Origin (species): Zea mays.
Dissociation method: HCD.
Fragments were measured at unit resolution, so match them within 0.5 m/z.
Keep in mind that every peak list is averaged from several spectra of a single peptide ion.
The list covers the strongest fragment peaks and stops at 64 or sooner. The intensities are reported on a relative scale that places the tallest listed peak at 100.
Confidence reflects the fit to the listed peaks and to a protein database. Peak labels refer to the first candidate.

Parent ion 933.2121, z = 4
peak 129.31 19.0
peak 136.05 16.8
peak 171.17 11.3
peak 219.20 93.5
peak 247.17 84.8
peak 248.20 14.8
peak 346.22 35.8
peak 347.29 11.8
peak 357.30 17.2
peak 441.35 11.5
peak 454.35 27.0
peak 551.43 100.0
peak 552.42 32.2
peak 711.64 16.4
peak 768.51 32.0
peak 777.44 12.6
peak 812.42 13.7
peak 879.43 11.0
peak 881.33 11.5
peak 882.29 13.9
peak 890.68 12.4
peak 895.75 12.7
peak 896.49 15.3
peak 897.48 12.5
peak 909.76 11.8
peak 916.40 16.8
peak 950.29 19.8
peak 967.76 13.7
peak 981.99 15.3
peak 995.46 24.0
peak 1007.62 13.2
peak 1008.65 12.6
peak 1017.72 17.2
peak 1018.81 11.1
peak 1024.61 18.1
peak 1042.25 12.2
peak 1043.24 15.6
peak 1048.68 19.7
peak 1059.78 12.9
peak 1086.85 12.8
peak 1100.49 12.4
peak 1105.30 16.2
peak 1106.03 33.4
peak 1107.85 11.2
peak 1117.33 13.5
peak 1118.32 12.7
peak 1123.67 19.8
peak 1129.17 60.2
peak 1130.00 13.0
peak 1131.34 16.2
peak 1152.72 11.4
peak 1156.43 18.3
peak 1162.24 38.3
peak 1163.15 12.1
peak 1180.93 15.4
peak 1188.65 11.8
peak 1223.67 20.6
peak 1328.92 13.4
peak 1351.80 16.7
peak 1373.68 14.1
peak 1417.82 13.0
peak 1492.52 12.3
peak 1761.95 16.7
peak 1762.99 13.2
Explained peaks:
m/z 357.30: y3+ +PLK
m/z 454.35: y4+ +P
m/z 551.43: y5+ +P
m/z 768.51: y7+ +GC(cam)
m/z 896.49: y8+ +Q
m/z 1024.61: y9+ +Q
m/z 1152.72: y10+ +Q
m/z 1223.67: y11+ +A
m/z 1351.80: y12+ +Q
m/z 1761.95: y16+
m/z 950.29: y17++ +H
m/z 1042.25: y19++ +AI
m/z 1328.92: y23++
m/z 1492.52: y27++
m/z 995.46: y27+++
m/z 1105.30: y31+++
m/z 1129.17: y32+++ +A
m/z 1162.24: y33+++ +V
m/z 247.17: b2+ +VF
m/z 346.22: b3+ +V
m/z 916.40: b18++
m/z 1417.82: b27++
m/z 219.20: a2+
m/z 1007.62: y9-NH3+ or b29+++
m/z 136.05: imm. Y
m/z 552.42: y5+ isotope
m/z 1762.99: y16+ isotope
Best hit: VFVAGDSAGGNVC(cam)HYLAIHPDVVQAQQQGC(cam)PPPLK
Match confidence: 0.99
PTMs: carbamidomethylation on C13 and carbamidomethylation on C30
Elemental formula: C164H253N47O49S2
Monoisotopic mass: 3728.8192 Da
Matched intensity: 60%
Backbone bonds with an ion: 17 of 34
Order taken from the database: V1-F2, G5-A8, G9-V12, C13-L16, A17-I18, P20-V23, G29-C30, P33-K35